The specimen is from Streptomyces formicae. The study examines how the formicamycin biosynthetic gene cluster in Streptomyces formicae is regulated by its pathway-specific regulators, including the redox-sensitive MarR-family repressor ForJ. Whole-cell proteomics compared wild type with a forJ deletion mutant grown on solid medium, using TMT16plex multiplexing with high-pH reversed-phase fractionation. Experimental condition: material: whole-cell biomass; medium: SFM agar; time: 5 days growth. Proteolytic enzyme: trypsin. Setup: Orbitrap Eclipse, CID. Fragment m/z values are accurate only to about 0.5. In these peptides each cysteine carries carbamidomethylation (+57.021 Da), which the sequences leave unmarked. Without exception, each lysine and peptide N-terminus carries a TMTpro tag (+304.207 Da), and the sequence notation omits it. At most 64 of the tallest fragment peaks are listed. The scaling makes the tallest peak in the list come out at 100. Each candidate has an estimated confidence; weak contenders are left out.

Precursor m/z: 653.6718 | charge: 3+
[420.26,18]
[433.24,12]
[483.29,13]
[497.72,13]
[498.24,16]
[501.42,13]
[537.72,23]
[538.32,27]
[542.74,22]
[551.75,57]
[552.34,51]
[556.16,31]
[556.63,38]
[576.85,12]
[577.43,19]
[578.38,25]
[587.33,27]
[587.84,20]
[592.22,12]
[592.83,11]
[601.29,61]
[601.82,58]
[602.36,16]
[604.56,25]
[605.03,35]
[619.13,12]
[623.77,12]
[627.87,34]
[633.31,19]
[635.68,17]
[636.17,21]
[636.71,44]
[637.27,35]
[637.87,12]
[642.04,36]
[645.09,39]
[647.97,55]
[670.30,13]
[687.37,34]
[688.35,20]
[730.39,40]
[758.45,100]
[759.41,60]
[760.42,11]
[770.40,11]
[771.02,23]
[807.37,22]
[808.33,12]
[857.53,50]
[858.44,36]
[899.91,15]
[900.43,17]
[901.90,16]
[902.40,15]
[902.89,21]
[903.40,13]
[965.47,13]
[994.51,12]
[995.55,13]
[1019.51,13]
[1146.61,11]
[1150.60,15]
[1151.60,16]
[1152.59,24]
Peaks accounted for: y5+ (501.42), y7+ (687.37), y8+ (758.45), y10+ (994.51), y10++ (498.24), y12+ (1152.59), y12++ (576.85), y15++ (770.40), b1+ (420.26), b3+ (670.30), b4+ (807.37), b6+ (965.47), b7++ (551.75), b8++ (601.29), b9++ (636.71), b6++ or y5-H2O+ (483.29), y9+ or b14++ (857.53), precursor-H2O+++ (647.97), y8+ isotope (759.41), b4+ isotope (808.33)
Peptide: DSYHGTHVAGEIAAAR
Estimated confidence: very high
Elemental formula: C78[13C]7H132N24[15N]2O27
Calculated mass: 1957.9931 Da
Intensity explained: 39%
Bond coverage: 8 of 15
Source protein: Secreted subtilisin-like protease (KY5_1731, A0A291Q4X0)
Position in protein: 224-239
Taxon: Streptomyces formicae